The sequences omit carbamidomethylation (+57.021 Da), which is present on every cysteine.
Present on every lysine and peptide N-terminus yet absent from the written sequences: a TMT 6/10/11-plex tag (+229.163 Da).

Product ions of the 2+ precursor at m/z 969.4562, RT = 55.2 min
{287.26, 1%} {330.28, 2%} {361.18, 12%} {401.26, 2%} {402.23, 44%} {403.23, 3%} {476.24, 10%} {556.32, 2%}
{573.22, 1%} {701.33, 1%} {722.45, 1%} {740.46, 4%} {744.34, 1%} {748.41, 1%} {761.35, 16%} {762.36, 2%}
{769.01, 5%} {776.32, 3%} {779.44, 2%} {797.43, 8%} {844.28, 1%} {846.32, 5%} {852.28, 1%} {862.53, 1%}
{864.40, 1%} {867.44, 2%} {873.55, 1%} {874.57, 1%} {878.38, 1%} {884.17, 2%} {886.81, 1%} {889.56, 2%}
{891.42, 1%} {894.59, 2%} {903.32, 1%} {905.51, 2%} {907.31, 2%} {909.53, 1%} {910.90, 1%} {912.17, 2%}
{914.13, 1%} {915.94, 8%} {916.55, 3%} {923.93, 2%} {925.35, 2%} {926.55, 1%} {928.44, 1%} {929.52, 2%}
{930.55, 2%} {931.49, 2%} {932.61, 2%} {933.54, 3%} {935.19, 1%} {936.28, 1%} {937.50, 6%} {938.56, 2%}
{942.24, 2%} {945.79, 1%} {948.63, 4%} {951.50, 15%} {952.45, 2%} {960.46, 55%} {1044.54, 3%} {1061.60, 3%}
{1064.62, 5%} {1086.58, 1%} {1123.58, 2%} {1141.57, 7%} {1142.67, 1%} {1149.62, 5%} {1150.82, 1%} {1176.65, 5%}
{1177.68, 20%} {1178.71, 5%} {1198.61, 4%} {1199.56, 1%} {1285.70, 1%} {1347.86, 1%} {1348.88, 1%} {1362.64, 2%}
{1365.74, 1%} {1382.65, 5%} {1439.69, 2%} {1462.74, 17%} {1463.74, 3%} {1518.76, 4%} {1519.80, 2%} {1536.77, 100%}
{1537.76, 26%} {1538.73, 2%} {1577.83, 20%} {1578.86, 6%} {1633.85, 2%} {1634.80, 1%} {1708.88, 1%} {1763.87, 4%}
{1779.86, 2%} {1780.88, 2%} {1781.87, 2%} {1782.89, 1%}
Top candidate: GDPGPSGPP(ox)GIP(ox)GDDGER
Confidence: likely
Peak annotations:
  361.18 y3
  402.23 b2
  403.23 b2 M+1
  476.24 y4
  556.32 b4
  740.46 b6
  761.35 y7
  762.36 y7 M+1
  769.01 y16^2
  797.43 b7
  894.59 b8
  931.49 y9
  932.61 y9 M+1
  960.46 precursor-H2O^2
  1044.54 y10
  1064.62 b10
  1123.58 y11-H2O
  1141.57 y11
  1142.67 y11 M+1
  1149.62 a11
  1177.68 b11
  1178.71 b11 M+1
  1198.61 y12
  1199.56 y12 M+1
  1382.65 y14
  1462.74 b14
  1463.74 b14 M+1
  1518.76 y16-H2O
  1536.77 y16
  1537.76 y16 M+1
  1577.83 b15
  1578.86 b15 M+1
  1633.85 y17-H2O
  1763.87 b17

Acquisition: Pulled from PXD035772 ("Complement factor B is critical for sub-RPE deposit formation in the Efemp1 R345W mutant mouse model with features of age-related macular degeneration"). The sample was taken from Mus musculus. The protease used was trypsin. The instrument was Orbitrap Fusion Lumos, and the fragmentation method was CID. Expect fragment mass errors of up to 0.5 m/z.